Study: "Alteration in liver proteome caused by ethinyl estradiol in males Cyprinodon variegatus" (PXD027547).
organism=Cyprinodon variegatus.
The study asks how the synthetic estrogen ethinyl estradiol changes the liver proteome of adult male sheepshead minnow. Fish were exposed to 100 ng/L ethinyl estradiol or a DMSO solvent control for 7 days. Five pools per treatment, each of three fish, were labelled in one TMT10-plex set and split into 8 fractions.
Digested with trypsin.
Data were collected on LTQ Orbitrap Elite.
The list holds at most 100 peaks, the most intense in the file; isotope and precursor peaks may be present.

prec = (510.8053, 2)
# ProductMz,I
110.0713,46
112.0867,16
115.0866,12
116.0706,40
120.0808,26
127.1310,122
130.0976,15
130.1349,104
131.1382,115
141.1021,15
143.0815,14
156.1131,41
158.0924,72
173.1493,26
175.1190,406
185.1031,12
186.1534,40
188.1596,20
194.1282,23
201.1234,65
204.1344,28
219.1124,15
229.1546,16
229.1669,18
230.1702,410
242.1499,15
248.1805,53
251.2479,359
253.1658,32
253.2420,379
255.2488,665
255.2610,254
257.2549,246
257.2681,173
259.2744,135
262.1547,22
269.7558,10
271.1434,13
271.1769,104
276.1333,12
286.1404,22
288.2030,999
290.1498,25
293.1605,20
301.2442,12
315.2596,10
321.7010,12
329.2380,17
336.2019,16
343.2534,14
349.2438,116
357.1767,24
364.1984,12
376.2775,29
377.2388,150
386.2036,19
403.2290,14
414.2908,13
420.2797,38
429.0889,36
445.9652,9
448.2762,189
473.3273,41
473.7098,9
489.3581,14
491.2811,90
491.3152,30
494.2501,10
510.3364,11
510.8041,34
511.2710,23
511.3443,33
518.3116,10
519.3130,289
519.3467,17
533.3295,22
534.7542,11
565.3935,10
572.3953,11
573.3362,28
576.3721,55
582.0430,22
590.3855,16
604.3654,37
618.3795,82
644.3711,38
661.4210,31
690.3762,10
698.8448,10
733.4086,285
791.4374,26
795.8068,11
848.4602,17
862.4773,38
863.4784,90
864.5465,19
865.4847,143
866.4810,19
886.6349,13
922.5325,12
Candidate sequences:
- [TMT6plex]-FAAVDIR	99%
Modified residues: a TMT 6/10/11-plex tag on the N-terminus
Bonds covered: 6 of 6
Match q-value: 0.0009
Source protein: Small ribosomal subunit protein uS9 (A0A3Q2EBC2)
Position in protein: 63-69
Taxon: Cyprinodon variegatus
Neutral mass: 1019.596 Da
Stretches of unproven order: none
Identified fragments:
mz,ion
175.1190,y1 +R
288.2030,y2 +I
403.2290,y3 +D
573.3362,y5 +AV
644.3711,y6 +A
377.2388,b1 +[TMT6plex]-F
448.2762,b2 +A
519.3130,b3 +A
618.3795,b4 +V
733.4086,b5 +D
158.0924,y1-NH3
271.1769,y2-NH3
386.2036,y3-NH3
349.2438,a1
420.2797,a2
491.3152,a3
590.3855,a4
510.8041,precursor^2+
115.0866,internal-AA-CO
143.0815,internal-AA
242.1499,internal-AAV
286.1404,internal-AVD
357.1767,internal-AAVD
112.0867,R-NH3 immonium
120.0808,F immonium
230.1702,tag ion
127.1310,reporter
130.1349,reporter
131.1382,reporter